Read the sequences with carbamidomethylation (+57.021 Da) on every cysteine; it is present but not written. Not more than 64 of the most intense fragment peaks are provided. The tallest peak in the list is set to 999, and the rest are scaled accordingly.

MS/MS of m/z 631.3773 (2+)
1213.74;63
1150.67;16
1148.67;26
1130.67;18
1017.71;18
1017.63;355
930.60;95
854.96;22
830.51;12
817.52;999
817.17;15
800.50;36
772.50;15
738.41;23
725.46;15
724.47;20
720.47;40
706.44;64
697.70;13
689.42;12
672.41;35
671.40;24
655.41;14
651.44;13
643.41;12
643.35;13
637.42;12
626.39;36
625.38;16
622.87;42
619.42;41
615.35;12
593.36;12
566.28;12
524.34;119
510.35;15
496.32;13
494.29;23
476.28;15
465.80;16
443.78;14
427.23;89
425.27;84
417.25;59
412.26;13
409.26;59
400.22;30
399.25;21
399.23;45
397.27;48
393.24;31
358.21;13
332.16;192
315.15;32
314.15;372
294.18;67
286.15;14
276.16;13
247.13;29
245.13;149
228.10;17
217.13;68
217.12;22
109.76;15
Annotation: 294.18 is y2 +FK, 393.24 is y3 +V, 619.42 is y5 +LL, 720.47 is y6 +T, 817.52 is y7 +P, 409.26 is y7^2, 930.60 is y8 +I, 465.80 is y8^2, 1017.63 is y9 +S, 1148.67 is y10 +M, 245.13 is b2 +IM, 332.16 is b3 +S, 643.35 is b6 +IPT, 800.50 is y7-17, 1130.67 is y10-18, 314.15 is b3-18, 427.23 is b4-18, 738.41 is b7-18, 615.35 is a6, 622.87 is precursor-17^2, 425.27 is int(IPTL), 671.40 is int(PTLLVF)
Proposed sequence: IMSIPTLLVFK
Certainty: 99%
Monoisotopic mass: 1260.7516 Da; Precursor error: -9.1 ppm; Matched intensity: 72%; Bonds covered: 8 of 10; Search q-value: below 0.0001; Observed mass: 1260.740 Da; Order not fixed by the main ion series: F10-K11

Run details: Enzymatic digestion was performed using trypsin.